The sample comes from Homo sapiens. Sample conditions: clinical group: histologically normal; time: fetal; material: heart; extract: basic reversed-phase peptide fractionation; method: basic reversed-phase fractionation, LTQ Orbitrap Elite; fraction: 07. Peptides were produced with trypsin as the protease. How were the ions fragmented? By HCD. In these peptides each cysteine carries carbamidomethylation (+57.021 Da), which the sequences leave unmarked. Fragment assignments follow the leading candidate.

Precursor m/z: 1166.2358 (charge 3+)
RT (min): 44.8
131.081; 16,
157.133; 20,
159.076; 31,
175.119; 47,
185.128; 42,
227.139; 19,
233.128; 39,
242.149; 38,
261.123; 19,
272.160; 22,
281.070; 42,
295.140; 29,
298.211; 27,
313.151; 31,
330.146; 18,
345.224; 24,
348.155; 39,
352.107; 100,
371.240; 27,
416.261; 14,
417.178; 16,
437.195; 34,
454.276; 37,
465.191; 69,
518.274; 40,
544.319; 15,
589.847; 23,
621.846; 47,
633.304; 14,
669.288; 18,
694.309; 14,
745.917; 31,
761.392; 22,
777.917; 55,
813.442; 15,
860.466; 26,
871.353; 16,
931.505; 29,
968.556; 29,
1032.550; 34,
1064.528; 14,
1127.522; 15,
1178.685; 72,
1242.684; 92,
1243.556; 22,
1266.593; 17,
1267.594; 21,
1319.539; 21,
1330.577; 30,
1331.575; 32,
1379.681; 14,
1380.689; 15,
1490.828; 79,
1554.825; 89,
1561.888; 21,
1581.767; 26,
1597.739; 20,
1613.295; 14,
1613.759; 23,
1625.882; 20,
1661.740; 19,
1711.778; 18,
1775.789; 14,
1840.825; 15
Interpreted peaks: y1 +R at 175.12 | y3 +PV at 371.24 | y4 +M(+15.99) at 518.27 | y5 +D at 633.30 | y6 +K at 761.39 | y7 +V at 860.47 | y8 +A at 931.51 | y9 +T at 1032.55 | y11 +PI at 1242.68 | y11++ at 621.85 | y14 +PSQ at 1554.83 | y14++ at 777.92 | y15 +A at 1625.88 | y15++ at 813.44 | b2 +SA at 159.08 | b3 +L at 272.16 | y4-CH4SO at 454.28 | y9-CH4SO at 968.56 | y11-CH4SO at 1178.69 | y11-CH4SO++ at 589.85 | y14-CH4SO at 1490.83 | y14-CH4SO++ at 745.92 | a2 at 131.08 | internal PSQ-H2O at 295.14 | internal PSQ at 313.15 | internal PYS-H2O at 330.15 | internal PYS at 348.16 | internal PYSSFS at 669.29
Candidates:
1) SALPYSSFSSDQGLGESSAAPSQPITAVKDM(+15.99)PVR - 90%
Mods: oxidation on M31; Monoisotopic mass: 3495.6828 Da; Mass error: +0.8 ppm; Cleavages seen: 13 of 33; Source protein: YLP motif-containing protein 1 (YLPM1, P49750); Location: 707-740; Species: Homo sapiens; Observed mass: 3495.686 Da; Order not fixed by the main ion series: S1-A2, P4-A19, P21-Q23, P24-I25, P32-V33